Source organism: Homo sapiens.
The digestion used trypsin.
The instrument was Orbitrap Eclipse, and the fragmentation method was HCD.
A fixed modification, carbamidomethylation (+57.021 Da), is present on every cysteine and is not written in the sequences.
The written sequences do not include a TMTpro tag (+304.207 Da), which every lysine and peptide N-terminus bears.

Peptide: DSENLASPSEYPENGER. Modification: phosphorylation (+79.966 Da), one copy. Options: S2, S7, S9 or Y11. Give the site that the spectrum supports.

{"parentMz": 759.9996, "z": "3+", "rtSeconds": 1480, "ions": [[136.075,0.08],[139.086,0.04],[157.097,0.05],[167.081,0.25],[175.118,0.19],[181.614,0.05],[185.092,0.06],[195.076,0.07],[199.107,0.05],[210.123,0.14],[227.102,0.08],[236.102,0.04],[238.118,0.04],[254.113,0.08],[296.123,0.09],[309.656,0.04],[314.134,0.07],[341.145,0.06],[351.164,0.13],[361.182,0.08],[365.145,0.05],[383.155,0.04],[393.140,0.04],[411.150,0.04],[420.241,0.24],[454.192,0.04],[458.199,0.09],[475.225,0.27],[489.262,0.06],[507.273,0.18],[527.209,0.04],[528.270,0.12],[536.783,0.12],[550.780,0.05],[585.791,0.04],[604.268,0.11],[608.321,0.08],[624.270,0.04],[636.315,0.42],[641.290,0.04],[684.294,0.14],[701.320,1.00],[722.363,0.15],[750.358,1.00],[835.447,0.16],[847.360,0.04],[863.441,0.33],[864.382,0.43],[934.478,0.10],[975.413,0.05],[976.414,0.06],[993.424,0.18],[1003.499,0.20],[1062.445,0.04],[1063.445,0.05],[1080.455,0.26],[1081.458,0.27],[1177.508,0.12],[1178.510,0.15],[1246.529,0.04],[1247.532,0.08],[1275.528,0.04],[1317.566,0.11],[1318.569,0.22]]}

The modification sits at S7, so the peptide is DSENLAS(ph)PSEYPENGER. Fits S7, not S9: y9 at 1080.455 and y10 at 1177.508. S7 accounts for y7 at 864.382, y8 at 993.424 and y9 at 1080.455, which Y11 cannot do. Ion evidence (b3 at 636.315, b4 at 750.358 and b5 at 863.441) fits S7, not S2.

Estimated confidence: very strong, 99%
Marked peaks: 175.118 (y1 +R), 361.182 (y3 +GE), 475.225 (y4 +N), 238.118 (y4^2+), 604.268 (y5 +E), 701.320 (y6 +P), 351.164 (y6^2+), 864.382 (y7 +Y), 993.424 (y8 +E), 1080.455 (y9 +S), 1177.508 (y10 +P), 420.241 (b1 +D), 507.273 (b2 +S), 636.315 (b3 +E), 750.358 (b4 +N), 863.441 (b5 +L), 934.478 (b6 +A), 458.199 (y4-NH3), 684.294 (y6-NH3), 847.360 (y7-NH3), 975.413 (y8-H2O), 1062.445 (y9-H2O), 1246.529 (y11-H3PO4), 1317.566 (y12-H3PO4), 489.262 (b2-H2O), 1003.499 (b7-H3PO4), 608.321 (a3), 722.363 (a4), 835.447 (a5), 157.097 (int. PS-CO), 167.081 (int. PS-H2O), 185.092 (int. PS), 199.107 (int. PE-CO), 227.102 (int. PE), 296.123 (int. PSE-H2O), 314.134 (int. PSE), 341.145 (int. PEN), 527.209 (int. PENGE), 136.075 (immonium Y), 976.414 (y8-H2O isotope), 1063.445 (y9-H2O isotope), 1081.458 (y9 isotope), 1178.510 (y10 isotope)